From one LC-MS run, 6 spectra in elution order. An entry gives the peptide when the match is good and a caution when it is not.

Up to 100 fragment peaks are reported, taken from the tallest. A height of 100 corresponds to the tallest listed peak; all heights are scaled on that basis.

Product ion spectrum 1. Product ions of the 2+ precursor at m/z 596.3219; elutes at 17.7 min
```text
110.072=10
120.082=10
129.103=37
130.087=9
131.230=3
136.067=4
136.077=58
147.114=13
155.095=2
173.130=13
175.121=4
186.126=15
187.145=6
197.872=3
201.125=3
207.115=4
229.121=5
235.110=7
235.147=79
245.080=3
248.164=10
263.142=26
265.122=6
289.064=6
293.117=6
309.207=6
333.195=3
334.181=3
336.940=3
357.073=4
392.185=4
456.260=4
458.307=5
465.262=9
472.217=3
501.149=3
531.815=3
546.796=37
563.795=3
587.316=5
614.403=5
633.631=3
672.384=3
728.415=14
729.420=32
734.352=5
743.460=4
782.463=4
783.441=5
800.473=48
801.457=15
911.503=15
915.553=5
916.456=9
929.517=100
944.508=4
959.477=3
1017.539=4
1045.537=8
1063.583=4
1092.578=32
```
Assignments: no assignments
Proposed peptide: no confident match
Neutral mass: 1190.629 Da

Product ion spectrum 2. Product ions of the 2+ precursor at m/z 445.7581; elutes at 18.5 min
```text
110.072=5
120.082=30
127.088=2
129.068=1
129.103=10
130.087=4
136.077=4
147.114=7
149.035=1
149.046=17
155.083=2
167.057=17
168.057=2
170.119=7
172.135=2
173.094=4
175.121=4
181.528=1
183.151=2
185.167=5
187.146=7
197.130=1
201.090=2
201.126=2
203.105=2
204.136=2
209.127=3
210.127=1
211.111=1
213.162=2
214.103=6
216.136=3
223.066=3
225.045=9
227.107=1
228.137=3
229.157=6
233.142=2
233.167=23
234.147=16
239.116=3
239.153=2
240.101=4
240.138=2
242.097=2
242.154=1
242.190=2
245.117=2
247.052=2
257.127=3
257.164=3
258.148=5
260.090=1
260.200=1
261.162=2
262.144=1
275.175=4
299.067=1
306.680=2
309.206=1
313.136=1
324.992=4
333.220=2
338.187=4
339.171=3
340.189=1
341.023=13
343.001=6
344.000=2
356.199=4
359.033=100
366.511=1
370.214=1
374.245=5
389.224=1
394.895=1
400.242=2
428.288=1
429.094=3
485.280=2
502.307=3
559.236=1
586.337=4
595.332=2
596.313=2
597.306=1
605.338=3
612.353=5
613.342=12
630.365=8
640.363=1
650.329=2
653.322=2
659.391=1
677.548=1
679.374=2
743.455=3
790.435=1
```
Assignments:
* 147.114 = y1 +K
* 275.175 = y2 +Q
* 374.245 = y3 +V
* 502.307 = y4 +Q
* 630.365 = y5 +Q
* 743.455 = y6 +I
* 261.162 = b2 +FI
* 389.224 = b3 +Q
* 129.103 = y1-H2O
* 130.087 = y1-NH3
* 257.164 = y2-H2O
* 258.148 = y2-NH3
* 485.280 = y4-NH3
* 613.342 = y5-NH3
* 233.167 = a2
* 356.199 = internal-QQV
* 370.214 = internal-IQQ
* 120.082 = immonium F
Proposed peptide: FIQQVQK
Probability correct: 95%
Molecular formula: C41H67N11O11 | Theoretical neutral mass: 889.5022 Da | Precursor error: -0.6 ppm | Explained intensity: 26% | Species: Drosophila melanogaster | Neutral mass: 889.502 Da

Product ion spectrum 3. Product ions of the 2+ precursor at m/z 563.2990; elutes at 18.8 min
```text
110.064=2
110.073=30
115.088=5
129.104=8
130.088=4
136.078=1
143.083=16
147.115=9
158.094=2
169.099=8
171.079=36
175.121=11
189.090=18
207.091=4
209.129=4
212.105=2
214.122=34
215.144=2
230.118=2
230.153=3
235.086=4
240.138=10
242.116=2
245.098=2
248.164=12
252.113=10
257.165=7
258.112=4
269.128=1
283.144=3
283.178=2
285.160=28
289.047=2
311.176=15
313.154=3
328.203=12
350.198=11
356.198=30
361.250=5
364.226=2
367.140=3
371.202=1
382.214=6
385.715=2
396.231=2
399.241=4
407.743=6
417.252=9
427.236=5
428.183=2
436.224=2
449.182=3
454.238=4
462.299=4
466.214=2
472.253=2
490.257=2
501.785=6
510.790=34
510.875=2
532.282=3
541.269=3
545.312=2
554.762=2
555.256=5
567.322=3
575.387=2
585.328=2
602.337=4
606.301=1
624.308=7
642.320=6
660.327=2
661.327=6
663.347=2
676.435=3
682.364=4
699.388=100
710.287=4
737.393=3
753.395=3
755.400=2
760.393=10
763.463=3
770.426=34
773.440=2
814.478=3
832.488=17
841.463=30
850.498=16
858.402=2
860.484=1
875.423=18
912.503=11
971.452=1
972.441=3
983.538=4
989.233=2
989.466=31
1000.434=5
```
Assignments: no assignments
Proposed peptide: unidentified
Neutral mass: 1124.583 Da

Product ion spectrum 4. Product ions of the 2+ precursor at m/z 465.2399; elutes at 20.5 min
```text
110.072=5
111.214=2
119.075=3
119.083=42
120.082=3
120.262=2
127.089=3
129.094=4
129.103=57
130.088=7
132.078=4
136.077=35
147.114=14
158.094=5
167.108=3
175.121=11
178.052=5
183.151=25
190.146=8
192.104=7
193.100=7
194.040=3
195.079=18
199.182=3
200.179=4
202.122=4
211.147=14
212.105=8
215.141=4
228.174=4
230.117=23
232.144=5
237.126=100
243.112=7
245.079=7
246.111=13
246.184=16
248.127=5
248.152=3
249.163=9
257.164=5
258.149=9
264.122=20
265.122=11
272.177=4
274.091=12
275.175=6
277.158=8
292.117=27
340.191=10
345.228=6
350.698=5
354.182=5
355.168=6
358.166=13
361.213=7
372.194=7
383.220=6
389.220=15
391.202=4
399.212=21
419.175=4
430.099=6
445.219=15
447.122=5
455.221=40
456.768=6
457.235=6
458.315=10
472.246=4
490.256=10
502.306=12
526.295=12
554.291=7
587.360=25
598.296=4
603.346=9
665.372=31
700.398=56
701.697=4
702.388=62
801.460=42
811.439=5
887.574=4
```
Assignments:
* 147.114 = y1 +K
* 275.175 = y2 +Q
* 389.220 = y3 +N
* 502.306 = y4 +L
* 665.372 = y5 +Y
* 265.122 = b2 +TY
* 129.103 = y1-H2O
* 130.088 = y1-NH3
* 257.164 = y2-H2O
* 258.149 = y2-NH3
* 372.194 = y3-NH3
* 237.126 = a2
* 391.202 = internal-YLN
* 136.077 = immonium Y
Proposed peptide: TYYLNQK
Probability correct: 85%
Molecular formula: C43H64N10O13 | Theoretical neutral mass: 928.4654 Da | Precursor error: -0.2 ppm | Explained intensity: 29% | Species: Drosophila melanogaster | Neutral mass: 928.465 Da

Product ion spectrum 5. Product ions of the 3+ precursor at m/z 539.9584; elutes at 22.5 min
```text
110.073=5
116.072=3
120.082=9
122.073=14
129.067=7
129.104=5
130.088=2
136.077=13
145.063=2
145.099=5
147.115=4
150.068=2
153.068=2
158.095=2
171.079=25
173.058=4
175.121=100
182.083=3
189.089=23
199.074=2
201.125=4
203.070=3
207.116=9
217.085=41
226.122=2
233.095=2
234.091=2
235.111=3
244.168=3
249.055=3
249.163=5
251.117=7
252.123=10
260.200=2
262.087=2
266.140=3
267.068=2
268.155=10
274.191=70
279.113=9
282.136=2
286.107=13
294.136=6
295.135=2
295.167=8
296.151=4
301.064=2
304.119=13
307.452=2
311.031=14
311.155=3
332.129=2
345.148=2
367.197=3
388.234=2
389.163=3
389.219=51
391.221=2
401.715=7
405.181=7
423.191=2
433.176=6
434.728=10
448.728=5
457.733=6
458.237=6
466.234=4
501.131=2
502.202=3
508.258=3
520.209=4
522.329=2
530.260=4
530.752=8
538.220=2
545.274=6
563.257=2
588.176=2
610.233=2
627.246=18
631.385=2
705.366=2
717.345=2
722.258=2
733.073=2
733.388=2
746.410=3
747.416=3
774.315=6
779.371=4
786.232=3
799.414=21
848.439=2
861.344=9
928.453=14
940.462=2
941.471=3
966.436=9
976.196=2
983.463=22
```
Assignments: no assignments
Proposed peptide: no reliable match
Neutral mass: 1616.853 Da

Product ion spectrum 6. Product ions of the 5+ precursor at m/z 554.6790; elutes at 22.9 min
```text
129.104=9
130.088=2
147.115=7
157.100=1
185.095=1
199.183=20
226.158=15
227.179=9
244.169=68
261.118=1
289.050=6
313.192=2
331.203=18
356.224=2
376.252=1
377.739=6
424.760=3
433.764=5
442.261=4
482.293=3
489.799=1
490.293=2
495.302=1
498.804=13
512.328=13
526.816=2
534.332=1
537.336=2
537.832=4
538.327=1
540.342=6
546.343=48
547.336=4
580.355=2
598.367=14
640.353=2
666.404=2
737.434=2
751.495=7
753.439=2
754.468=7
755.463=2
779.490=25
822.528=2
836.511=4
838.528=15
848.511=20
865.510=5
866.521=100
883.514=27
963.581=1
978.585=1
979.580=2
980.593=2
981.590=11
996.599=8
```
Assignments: no assignments
Proposed peptide: not identified
Neutral mass: 2768.359 Da

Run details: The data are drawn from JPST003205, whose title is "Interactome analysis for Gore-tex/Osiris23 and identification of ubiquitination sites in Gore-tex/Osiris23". Taxonomy: Drosophila melanogaster. The study asks how the ER protein Gore-tex/Osiris23 (Gox) drives nanopore formation in Drosophila olfactory hair cuticle through ER-phagy and endocytosis. Affinity purification mass spectrometry of tagged Gox expressed in S2 cells was used to find interacting proteins, and a PTM analysis mapped Gox ubiquitination sites. S2 cells transfected with HA- or Flag-tagged Gox; RIPA lysis; immunoprecipitation with antibody magnetic beads; digestion; nanoLC C18 with LTQ-Orbitrap Velos Pro (CID, experiment 1) or Orbitrap Eclipse with Aurora column (HCD, experiments 2-3), data-dependent. Sample details: strain: Schneider 2 (S2) cells; material: cultured cells; medium: Sf-900II serum-free medium. Protease used: trypsin.